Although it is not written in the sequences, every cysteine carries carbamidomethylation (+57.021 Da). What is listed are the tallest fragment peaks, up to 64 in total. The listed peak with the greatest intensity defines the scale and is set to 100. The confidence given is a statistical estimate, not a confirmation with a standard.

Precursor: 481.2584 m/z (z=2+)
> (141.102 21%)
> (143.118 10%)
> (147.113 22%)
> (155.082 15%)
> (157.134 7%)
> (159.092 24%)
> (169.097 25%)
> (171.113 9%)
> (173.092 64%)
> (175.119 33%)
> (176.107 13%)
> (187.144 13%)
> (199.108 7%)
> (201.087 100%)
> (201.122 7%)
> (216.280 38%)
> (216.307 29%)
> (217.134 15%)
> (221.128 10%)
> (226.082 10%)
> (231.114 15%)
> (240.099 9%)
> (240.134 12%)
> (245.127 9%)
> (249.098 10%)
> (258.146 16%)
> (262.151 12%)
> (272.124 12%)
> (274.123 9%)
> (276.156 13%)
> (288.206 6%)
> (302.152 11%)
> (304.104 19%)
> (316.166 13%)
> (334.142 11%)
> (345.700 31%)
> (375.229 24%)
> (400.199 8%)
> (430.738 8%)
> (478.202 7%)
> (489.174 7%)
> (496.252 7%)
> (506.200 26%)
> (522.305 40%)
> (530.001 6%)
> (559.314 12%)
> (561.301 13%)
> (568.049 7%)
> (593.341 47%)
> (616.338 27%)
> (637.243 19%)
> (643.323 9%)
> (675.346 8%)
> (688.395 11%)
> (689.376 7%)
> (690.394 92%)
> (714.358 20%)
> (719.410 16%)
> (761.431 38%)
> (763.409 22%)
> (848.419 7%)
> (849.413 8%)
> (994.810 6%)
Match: AEAPAFLSR, 0.99
Modified residues: none
Elemental formula: C43H68N12O13
Calculated monoisotopic mass: 960.5029 Da
Mass error: -0.7 ppm
Share of listed intensity explained: 47%
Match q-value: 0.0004
Species: Bos taurus
Stretches of unproven order: A1-E2, F6-L7
Ion assignments: 141.102 internal-AP-CO, 169.097 internal-AP, 173.092 a2+, 175.119 y1+, 201.087 b2+, 201.122 internal-LS, 240.134 internal-APA, 245.127 y2-NH3+, 262.151 y2+, 272.124 b3+, 316.166 internal-PAF, 345.700 y6++, 522.305 y4+, 593.341 y5+, 690.394 y6+, 761.431 y7+

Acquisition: The sample is from Bos taurus. The protein sample was treated with trypsin for digestion. Instrument: Q Exactive HF (fragmentation by HCD).